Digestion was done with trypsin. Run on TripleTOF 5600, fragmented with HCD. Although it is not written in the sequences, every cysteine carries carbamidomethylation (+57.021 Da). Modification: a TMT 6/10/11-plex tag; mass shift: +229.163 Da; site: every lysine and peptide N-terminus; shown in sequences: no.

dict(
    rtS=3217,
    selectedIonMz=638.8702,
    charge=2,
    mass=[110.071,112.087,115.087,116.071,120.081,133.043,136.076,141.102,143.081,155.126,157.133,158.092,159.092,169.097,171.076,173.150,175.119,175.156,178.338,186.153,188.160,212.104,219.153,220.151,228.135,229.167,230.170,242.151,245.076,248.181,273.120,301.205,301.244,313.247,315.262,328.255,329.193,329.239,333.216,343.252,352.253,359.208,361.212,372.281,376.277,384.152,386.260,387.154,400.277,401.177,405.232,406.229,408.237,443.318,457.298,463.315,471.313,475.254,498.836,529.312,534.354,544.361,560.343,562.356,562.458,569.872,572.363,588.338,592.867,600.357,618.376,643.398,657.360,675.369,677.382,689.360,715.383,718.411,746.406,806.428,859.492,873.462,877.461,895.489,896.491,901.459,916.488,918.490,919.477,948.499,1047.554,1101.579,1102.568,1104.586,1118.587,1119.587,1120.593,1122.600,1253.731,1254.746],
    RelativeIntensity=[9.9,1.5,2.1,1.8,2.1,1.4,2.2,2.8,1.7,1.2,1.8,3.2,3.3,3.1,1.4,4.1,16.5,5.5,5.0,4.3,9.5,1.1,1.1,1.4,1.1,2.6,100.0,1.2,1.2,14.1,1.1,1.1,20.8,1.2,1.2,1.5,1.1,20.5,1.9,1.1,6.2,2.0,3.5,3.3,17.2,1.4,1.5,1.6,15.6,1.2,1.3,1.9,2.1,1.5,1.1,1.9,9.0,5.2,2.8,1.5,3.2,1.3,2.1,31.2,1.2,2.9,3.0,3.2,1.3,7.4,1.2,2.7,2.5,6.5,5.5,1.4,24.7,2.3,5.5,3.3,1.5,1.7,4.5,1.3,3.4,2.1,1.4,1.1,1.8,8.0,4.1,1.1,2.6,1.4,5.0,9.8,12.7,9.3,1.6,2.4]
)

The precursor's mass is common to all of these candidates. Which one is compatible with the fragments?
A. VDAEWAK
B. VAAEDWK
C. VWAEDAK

It's B: VAAEDWK. Matched b and y fragment ions: 4 for A, 12 for B and 4 for C.

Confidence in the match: very high
Assigned peaks:
- whole tag, 230.17
- y2, 562.36
- b5, 715.38
- a1, 301.24
- b1, 329.24
- y1, 376.28
- b2, 400.28
- b3, 471.31
- y6, 948.50
- b4, 600.36
- y3, 677.38
- y5, 877.46
- a2, 372.28
- y4, 806.43
- immonium W, 159.09
- a4, 572.36
- b6, 901.46
- a6, 873.46
- int(AAED), 387.15
- a3, 443.32